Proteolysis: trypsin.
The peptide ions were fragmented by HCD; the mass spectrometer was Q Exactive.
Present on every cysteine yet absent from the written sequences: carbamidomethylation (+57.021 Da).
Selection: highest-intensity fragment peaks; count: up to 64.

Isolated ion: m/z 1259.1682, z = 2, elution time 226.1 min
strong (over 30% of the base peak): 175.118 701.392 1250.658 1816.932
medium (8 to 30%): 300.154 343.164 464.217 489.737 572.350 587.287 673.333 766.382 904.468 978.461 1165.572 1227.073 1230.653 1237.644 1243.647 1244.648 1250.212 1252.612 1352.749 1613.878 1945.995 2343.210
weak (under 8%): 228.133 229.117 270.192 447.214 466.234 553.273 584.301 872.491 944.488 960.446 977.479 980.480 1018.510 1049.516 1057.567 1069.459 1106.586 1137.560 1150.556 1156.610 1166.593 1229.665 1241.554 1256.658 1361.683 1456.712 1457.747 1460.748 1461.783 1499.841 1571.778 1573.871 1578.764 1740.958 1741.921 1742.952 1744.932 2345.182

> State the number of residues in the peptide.
A total of 21 residues.

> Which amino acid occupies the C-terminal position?
R, that is, arginine.

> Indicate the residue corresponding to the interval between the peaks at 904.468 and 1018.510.
Gap 114.042: asparagine (N), residue mass 114.043.

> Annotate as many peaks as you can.
1250.658 precursor-NH3^2 | 701.392 y6 | 1816.932 b15 | 175.118 y1 | 572.350 y5 | 904.468 b7 | 1613.878 y14 | 1165.572 b9 | 1945.995 b16 | 1352.749 y12 | 2343.210 b20 | 1018.510 b8 | 270.192 b2 | 1361.683 b11 | 1460.748 b12 | 1057.567 y9 | 944.488 y8 | 1499.841 y13 | 1573.871 b13 | 1156.610 y10

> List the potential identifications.
RLPNFFENFPVVLQDEQGIVR
Confidence in the match: 0.99
Alternatives: nothing close